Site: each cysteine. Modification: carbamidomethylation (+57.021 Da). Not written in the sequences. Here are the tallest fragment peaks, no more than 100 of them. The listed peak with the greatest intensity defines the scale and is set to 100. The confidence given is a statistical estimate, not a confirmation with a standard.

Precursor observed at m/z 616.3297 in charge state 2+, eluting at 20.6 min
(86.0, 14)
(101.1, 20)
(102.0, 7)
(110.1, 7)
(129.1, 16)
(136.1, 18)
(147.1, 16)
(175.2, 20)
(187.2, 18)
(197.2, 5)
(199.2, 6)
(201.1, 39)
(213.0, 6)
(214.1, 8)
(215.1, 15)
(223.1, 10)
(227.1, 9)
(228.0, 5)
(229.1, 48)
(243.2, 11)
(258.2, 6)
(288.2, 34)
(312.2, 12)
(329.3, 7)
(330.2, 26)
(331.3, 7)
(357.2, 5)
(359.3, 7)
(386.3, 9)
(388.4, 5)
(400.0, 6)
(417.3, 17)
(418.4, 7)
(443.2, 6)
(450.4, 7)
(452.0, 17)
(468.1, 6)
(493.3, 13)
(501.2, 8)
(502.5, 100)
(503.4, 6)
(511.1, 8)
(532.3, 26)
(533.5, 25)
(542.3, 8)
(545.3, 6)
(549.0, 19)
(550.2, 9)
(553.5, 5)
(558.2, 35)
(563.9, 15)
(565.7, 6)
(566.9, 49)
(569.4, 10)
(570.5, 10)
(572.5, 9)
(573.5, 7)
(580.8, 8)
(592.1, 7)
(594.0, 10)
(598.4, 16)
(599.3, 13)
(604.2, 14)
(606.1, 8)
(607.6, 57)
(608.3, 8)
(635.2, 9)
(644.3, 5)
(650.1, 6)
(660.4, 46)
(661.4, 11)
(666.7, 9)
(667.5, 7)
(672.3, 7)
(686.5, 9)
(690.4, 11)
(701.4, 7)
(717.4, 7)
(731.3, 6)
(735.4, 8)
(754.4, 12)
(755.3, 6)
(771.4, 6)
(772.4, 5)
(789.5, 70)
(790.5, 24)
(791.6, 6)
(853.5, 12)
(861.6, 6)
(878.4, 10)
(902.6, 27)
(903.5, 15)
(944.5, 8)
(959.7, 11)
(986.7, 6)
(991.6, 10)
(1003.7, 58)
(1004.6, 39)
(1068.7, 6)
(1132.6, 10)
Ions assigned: y1 at 175.2; y2 at 288.2; y3 at 417.3; y4 at 532.3; y5 at 660.4; y6 at 789.5; y7 at 902.6; y7^2 at 452.0; y8 at 1003.7; y8^2 at 502.5; y9 at 1132.6; y9^2 at 566.9; b2 at 229.1; b3 at 330.2; b4 at 443.2; b8 at 944.5; y6-18 at 771.4; y8-17 at 986.7; b3-18 at 312.2; a2 at 201.1; precursor-18^2 at 607.6; imm. L/I at 86.0; y3 M+1 at 418.4; y5 M+1 at 661.4; y6 M+1 at 790.5; y7 M+1 at 903.5; y8 M+1 at 1004.6
Call: VETLEKDELR [99%]
PTMs: none | Formula: C52H90N14O20 | Monoisotopic mass: 1230.6456 Da | Precursor error: -0.6 ppm | Matched intensity: 53% | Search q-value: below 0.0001 | From protein: Uncharacterized protein (TGME49_225340, S8EUD9) | Organism: Toxoplasma gondii | Measured neutral mass: 1230.645 Da

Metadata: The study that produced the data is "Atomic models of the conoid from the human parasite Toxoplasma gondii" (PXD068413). The sample under study is from Toxoplasma gondii. Digested with trypsin. Spectra were acquired on Orbitrap Eclipse. Fragment tolerance: 0.5 m/z.